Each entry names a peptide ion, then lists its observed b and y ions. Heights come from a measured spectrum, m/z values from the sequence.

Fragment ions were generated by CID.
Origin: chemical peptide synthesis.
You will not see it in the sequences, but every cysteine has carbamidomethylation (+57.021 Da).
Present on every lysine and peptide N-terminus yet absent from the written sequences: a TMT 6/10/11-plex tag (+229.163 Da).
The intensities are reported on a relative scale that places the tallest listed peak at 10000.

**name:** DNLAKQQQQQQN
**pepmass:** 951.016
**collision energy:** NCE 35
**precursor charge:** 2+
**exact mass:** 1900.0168
        MZ  INTENSITY        Ion
--------------------------------
   345.197       1300         b1
   459.240        500         b2
   564.843        300       b6^2
   572.324        900         b3
   628.872        800       b7^2
   643.361       1100         b4
   645.295        100         y5
   692.901       1300       b8^2
   756.930       4099       b9^2
   773.354        100         y6
   820.960       6299      b10^2
   884.989      10000      b11^2
   901.412        200         y7
  1000.619       1899         b5
  1128.678       1500         b6
  1256.736       1400         b7
  1258.670        800         y8
  1329.707        500         y9
  1384.795       1000         b8
  1442.791        200        y10
  1512.854        600         b9
  1556.834        800        y11
  1640.912        200        b10

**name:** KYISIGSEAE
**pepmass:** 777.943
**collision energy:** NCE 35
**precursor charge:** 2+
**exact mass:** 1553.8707
        MZ  INTENSITY        Ion
--------------------------------
   492.194        100         y5
   532.349       1400       b5^2
   560.860       1300       b6^2
   587.428        600         b1
   604.376       1500       b7^2
   605.278        800         y6
   668.897      10000       b8^2
   692.310        400         y7
   704.416       5601       b9^2
   750.491        500         b2
   863.576       1100         b3
   950.608        900         b4
   968.457        100         y9
  1063.692        700         b5
  1120.713        400         b6
  1207.745        200         b7
  1336.788        100         b8

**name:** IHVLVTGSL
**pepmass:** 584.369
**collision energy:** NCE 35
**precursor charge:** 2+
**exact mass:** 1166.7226
        MZ  INTENSITY        Ion
--------------------------------
   219.134        789         y2
   276.155        395         y3
   343.254        395         b1
   346.736       3552       b4^2
   377.203       2500         y4
   396.271       5396       b5^2
   446.795       4473       b6^2
   475.305       4604       b7^2
   476.271       1578         y5
   480.313       2368         b2
   518.821       8423       b8^2
   589.356        263         y6
   688.424        263         y7
   692.466       4604         b4
   791.534      10000         b5
   825.483        132         y8
   892.582        921         b6
   949.603        395         b7

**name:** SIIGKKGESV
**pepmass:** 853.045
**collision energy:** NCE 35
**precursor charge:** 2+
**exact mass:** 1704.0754
        MZ  INTENSITY        Ion
--------------------------------
   317.202        800         b1
   430.286       1400         b2
   479.328        100       b5^2
   543.370       1400         b3
   553.353        200       y6^2
   581.863        600       y7^2
   600.392        300         b4
   638.405        700       y8^2
   657.957       1700       b6^2
   686.468        900       b7^2
   694.948        600       y9^2
   748.440       1100         y5
   750.990      10000       b8^2
   794.505       1700       b9^2
   957.650        800         b5
  1105.698        500         y6
  1162.720       3101         y7
  1275.804       1500         y8
  1388.888        600         y9

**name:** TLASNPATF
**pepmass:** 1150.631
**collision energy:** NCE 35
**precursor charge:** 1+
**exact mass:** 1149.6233
        MZ  INTENSITY        Ion
--------------------------------
   331.218        300         b1
   435.224        100         y4
   444.302       1400         b2
   515.339       2300         b3
   602.371       2200         b4
   716.414      10000         b5
   813.467       1100         b6
   820.420        300         y8
   884.504       3601         b7
   985.552       6099         b8

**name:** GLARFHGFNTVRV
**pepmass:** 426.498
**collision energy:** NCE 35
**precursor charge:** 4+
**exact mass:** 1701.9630
        MZ  INTENSITY        Ion
--------------------------------
   237.655        400       y4^2
   274.187       1333         y2
   287.192        133         b1
   294.677        267       y5^2
   304.519       3467       b6^3
   310.503        133       y8^3
   314.211       1200       b4^2
   323.526       4268       b7^3
   359.526        667       y9^3
   368.211        533       y6^2
   372.549       5200       b8^3
   373.256       4534         y3
   387.745       1333       b5^2
   400.276        267         b2
   410.563       3867       b9^3
   411.560       7866      y10^3
   435.239        533      y11^3
   444.245       1466      b10^3
   456.274       7598       b6^2
   465.251        133       y8^2
   471.313        667         b3
   472.933        133      y12^3
   474.303       4268         y4
   477.268        133      b11^3
   484.785      10000       b7^2
   529.302        667      b12^3
   538.785        133       y9^2
   558.319       5469       b8^2
   588.346       7598         y5
   615.341       3201       b9^2
   616.836        533      y10^2
   665.865        133      b10^2
   735.415        400         y6
   792.436        133         y7

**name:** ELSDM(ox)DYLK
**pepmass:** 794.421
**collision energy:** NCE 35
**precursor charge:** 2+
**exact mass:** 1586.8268
        MZ  INTENSITY        Ion
--------------------------------
   359.213       2000         b1
   376.276       2000         y1
   472.297       1000         b2
   489.360       1000         y2
   559.329       1000         b3
   652.423      10000         y3
   674.356       7998         b4
   914.485       3999         y5
   936.418       7002         b6
  1099.482       1000         b7
  1116.544       1000         y7
  1212.566       2000         b8
  1229.629       2000         y8

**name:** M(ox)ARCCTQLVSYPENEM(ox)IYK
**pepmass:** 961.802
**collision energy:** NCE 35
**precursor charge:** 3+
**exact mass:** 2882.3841
        MZ  INTENSITY        Ion
--------------------------------
   376.276        833         y1
   539.339       3333         y2
   577.259        833       b7^2
   633.801       3333       b8^2
   634.823       5835       y8^2
   652.423       1666         y3
   683.336       6665       b9^2
   716.355       2500       y9^2
   726.852       6665      b10^2
   799.459      10000         y4
   808.383       5835      b11^2
   809.405        833      y11^2
   856.910        833      b12^2
   921.431       3333      b13^2
   928.501       3333         y5
   929.977       8335      y13^2
   978.452       1666      b14^2
  1042.544       4167         y6
  1116.491       1666      b16^2
  1173.033       1666      b17^2
  1254.565       1666      b18^2
  1266.595        833         b8
  1268.639       9165         y8
  1365.664       3333         b9
  1431.703        833         y9
  1518.735       2500        y10
  1615.759       3333        b11